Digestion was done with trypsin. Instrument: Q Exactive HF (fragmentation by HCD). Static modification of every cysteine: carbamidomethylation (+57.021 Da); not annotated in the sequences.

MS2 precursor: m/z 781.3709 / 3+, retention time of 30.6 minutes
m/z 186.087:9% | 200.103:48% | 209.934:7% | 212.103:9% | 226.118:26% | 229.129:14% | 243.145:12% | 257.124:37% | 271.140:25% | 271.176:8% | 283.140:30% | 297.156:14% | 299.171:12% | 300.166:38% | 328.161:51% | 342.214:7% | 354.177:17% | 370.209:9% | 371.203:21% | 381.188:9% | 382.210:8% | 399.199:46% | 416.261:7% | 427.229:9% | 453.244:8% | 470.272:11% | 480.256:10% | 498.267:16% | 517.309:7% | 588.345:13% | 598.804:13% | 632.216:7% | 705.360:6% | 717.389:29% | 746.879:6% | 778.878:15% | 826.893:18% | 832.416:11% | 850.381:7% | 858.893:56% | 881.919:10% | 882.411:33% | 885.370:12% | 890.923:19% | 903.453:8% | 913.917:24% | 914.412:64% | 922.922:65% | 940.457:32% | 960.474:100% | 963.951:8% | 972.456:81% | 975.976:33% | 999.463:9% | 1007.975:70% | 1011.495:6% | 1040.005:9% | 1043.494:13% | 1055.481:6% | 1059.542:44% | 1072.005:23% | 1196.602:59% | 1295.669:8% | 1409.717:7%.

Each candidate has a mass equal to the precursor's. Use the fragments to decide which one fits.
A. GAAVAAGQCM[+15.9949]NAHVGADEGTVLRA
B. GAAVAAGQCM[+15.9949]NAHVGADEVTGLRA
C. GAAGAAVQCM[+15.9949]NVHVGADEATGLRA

The answer is C. Number of matched b and y ions: 11 for A, 13 for B and 25 for C.

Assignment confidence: very high, 99%
Fragment assignments: b3 = 200.103, y2-NH3 = 229.129, b4 = 257.124, int(AAGA) = 271.140, int(AVQ) = 299.171, a5 = 300.166, b5 = 328.161, y3-NH3 = 342.214, int(AAVQ) = 370.209, a6 = 371.203, b6-H2O = 381.188, b6 = 399.199, y4 = 416.261, a7 = 470.272, b7-H2O = 480.256, b7 = 498.267, y5 = 517.309, y6 = 588.345, y12^2 = 598.804, y14^2 = 705.360, y7 = 717.389, y15-CH4SO^2 = 746.879, y15^2 = 778.878, y16-CH4SO^2 = 826.893, y8 = 832.416, y16-NH3^2 = 850.381, y16^2 = 858.893, y17-CH4SO^2 = 890.923, y9 = 903.453, y17-H2O^2 = 913.917, y17-NH3^2 = 914.412, y17^2 = 922.922, y18-CH4SO^2 = 940.457, y10 = 960.474, y18-NH3^2 = 963.951, y18^2 = 972.456, y19-CH4SO^2 = 975.976, y19-NH3^2 = 999.463, y19^2 = 1007.975, y20-CH4SO^2 = 1011.495, y21-CH4SO^2 = 1040.005, y20^2 = 1043.494, y11 = 1059.542, y21^2 = 1072.005, y12 = 1196.602, y13 = 1295.669, y14 = 1409.717